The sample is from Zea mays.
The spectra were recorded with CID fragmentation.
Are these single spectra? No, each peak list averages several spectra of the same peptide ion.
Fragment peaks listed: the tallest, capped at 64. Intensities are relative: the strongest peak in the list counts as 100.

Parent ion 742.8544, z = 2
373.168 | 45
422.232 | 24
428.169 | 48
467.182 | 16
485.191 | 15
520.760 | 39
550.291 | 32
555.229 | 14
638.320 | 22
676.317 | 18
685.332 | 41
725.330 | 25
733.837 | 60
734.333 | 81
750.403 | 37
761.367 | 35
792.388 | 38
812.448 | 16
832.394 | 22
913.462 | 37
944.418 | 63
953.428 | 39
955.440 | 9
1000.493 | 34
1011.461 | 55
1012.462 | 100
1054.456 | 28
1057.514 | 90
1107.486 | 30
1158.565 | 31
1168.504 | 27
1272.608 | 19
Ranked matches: {"DPNTGSYSIQFQK": "99%"}
Mods: none; Formula: C65H97N17O23; Theoretical neutral mass: 1483.6943 Da; Bond coverage: 9 of 12
Assigned peaks:
373.168 | 45 [?]
422.232 | 24 [y3]
428.169 | 48 [b4]
467.182 | 16 [b5-H2O]
485.191 | 15 [b5]
520.760 | 39 [?]
550.291 | 32 [y4]
555.229 | 14 [?]
638.320 | 22 [?]
676.317 | 18 [y12-H2O(2+)]
685.332 | 41 [y12(2+)]
725.330 | 25 [?]
733.837 | 60 [precursor-H2O(2+)]
734.333 | 81 [precursor-NH3(2+)]
750.403 | 37 [y6]
761.367 | 35 [?]
792.388 | 38 [?]
812.448 | 16 [?]
832.394 | 22 [?]
913.462 | 37 [y7]
944.418 | 63 [?]
953.428 | 39 [?]
955.440 | 9 [?]
1000.493 | 34 [y8]
1011.461 | 55 [?]
1012.462 | 100 [?]
1054.456 | 28 [?]
1057.514 | 90 [y9]
1107.486 | 30 [?]
1158.565 | 31 [y10]
1168.504 | 27 [?]
1272.608 | 19 [y11]